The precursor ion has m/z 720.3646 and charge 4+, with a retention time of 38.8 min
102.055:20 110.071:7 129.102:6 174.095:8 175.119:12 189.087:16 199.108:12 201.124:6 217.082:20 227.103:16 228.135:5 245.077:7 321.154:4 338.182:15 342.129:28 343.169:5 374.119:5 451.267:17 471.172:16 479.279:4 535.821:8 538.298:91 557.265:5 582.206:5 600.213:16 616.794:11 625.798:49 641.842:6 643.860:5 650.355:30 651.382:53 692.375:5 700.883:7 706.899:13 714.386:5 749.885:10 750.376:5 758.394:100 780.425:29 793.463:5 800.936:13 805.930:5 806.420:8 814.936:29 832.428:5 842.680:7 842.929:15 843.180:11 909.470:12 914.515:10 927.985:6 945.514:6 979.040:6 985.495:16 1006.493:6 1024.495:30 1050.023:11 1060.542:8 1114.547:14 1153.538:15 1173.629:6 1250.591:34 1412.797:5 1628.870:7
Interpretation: SEPSRFKIDLLNDIPEDEEISLYR - highly likely, 90%
PTMs: none
Chemical formula: C127H200N32O44
Calculated monoisotopic mass: 2877.4396 Da
Matched intensity: 81%
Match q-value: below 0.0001
Source protein: Threonine--tRNA ligase (thrS, B2UMJ4)
Protein's organism: Akkermansia muciniphila
Assigned peaks: 102.055 imm. E; 175.119 y1+; 189.087 a2+; 199.108 int. EP-CO; 201.124 int. IS; 217.082 b2+; 227.103 int. EP; 228.135 int. LN; 245.077 int. ED; 321.154 y2-NH3+; 338.182 y2+; 342.129 int. PED; 374.119 int. EDE; 451.267 y3+; 471.172 int. PEDE; 538.298 y4+; 557.265 b5+; 600.213 int. PEDEE; 616.794 y10-H2O++; 625.798 y10++; 643.860 b11++; 651.382 y5+; 700.883 b12++; 749.885 b13-NH3++; 758.394 b13++; 780.425 y6+; 805.930 b14-H2O++; 806.420 b14-NH3++; 814.936 b14++; 832.428 b7+; 909.470 y7+; 927.985 b16++; 945.514 b8+; 985.495 b17++; 1006.493 y8-H2O+; 1024.495 y8+; 1050.023 b18++; 1060.542 b9+; 1114.547 b19++; 1153.538 y9+; 1173.629 b10+; 1250.591 y10+; 1628.870 b14+

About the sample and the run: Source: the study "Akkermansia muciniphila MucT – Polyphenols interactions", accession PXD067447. The sample originates from Akkermansia muciniphila ATCC BAA-835. Recorded for this sample: strain: MucT (ATCC BAA-835); material: cells; medium: basal medium; treatment: vehicle control; time: 12 h. Proteins were digested with trypsin. Measured on Orbitrap Exploris 480 (HCD).